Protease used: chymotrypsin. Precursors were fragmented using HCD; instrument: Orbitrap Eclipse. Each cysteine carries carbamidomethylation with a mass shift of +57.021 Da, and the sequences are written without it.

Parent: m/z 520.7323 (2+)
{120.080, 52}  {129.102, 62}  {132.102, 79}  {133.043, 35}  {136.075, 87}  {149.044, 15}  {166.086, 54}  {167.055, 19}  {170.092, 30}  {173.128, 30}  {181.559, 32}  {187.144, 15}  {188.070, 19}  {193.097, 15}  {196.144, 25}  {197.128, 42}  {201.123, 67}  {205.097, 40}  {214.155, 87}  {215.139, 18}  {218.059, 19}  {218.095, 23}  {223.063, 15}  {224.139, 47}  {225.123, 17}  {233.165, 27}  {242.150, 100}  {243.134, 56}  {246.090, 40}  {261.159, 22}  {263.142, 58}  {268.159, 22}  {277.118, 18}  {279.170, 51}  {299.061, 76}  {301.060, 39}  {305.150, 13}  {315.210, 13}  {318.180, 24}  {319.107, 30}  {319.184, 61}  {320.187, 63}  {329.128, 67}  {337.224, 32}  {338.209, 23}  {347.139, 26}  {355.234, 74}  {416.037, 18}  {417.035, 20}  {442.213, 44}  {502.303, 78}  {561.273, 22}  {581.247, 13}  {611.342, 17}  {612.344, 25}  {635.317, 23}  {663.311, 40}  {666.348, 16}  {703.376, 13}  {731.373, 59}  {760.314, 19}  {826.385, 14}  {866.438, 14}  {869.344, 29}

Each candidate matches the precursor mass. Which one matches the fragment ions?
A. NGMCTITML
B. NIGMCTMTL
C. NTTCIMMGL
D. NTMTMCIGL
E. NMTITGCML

Best fit: E

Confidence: 0.99
Annotated peaks:
132.102  y1
329.128  b3-H2O
263.142  y2
442.213  b4-H2O
246.090  b2
133.043  imm. C(cam)
347.139  b3
218.095  a2
561.273  b5
760.314  b7-H2O
581.247  y5